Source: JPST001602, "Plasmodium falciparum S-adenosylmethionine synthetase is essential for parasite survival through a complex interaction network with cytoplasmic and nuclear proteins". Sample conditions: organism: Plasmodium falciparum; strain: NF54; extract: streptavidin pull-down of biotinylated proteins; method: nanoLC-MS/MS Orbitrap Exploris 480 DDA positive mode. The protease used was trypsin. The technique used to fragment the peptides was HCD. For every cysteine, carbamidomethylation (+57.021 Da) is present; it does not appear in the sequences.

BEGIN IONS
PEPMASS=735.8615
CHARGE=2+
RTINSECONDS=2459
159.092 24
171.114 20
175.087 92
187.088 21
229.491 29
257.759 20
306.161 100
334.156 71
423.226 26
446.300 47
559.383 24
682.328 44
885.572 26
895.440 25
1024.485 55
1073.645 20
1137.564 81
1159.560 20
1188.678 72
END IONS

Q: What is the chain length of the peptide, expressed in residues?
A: 11 residues long.

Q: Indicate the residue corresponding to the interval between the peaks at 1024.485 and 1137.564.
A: The two peaks differ by 113.079; this matches leucine or isoleucine (L/I), residue mass 113.084.

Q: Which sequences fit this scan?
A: FWLENVMQFEK
Probability correct: 0.99

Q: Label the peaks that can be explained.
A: 159.092 -> Imm-W | 306.161 -> a2 | 334.156 -> b2 | 423.226 -> y3 | 682.328 -> y5 | 895.440 -> y7 | 1024.485 -> y8 | 1137.564 -> y9

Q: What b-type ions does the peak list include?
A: b2.